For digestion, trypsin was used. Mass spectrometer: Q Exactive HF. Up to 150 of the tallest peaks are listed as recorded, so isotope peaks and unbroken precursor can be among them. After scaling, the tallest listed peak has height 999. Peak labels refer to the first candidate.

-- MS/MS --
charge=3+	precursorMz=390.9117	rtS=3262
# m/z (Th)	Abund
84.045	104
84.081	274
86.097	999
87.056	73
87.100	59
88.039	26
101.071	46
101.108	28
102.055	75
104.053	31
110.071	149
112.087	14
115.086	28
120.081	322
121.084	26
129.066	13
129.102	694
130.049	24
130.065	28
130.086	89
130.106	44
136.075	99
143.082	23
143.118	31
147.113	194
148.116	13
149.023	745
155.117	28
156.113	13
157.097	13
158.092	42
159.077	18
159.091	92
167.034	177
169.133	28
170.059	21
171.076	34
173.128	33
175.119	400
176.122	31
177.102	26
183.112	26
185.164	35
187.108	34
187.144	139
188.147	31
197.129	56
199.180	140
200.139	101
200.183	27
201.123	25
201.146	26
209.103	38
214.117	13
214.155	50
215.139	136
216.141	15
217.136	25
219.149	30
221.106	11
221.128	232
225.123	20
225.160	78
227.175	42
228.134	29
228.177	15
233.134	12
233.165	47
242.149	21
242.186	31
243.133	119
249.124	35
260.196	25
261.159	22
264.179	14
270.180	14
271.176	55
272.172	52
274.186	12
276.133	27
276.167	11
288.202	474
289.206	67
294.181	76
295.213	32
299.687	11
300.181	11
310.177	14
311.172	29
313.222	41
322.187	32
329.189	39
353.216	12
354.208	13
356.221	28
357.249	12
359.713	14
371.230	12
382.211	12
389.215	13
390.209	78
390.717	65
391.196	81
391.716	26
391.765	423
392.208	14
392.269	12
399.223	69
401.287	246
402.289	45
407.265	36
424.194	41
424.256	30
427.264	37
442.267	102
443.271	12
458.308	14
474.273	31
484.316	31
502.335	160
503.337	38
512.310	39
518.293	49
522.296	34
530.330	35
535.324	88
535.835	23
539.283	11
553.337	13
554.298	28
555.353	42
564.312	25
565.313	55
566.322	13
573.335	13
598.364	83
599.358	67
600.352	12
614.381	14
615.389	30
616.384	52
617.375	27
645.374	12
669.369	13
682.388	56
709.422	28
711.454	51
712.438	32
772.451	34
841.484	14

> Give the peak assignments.
175.119 y1 +R, 288.202 y2 +L, 401.287 y3 +L, 201.146 y3++, 502.335 y4 +T, 616.384 y5 +N, 200.139 b2 +AK, 313.222 b3 +L, 442.267 b4 +E, 555.353 b5 +L, 158.092 y1-NH3, 271.176 y2-NH3, 598.364 y5-H2O, 299.687 y5-H2O++, 300.181 y5-NH3++, 711.454 y6-H2O, 712.438 y6-NH3, 841.484 y7-NH3, 183.112 b2-NH3, 295.213 b3-H2O, 424.256 b4-H2O, 353.216 internal-KLE-H2O, 356.221 internal-LEL, 371.230 internal-KLE, 84.045 imm(E-H2O), 84.081 imm(K-NH3), 86.097 imm(L/I), 87.056 imm(N), 101.108 imm(K), 102.055 imm(E), 112.087 imm(R-NH3), 87.100 imm(L/I) M+1, 176.122 y1 M+1, 289.206 y2 M+1, 402.289 y3 M+1, 443.271 b4 M+1, 503.337 y4 M+1

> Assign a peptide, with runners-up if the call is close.
- AKLELNTLLR	high

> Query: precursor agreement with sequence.
The calculated m/z is 390.9117, so the error is +0.1 ppm.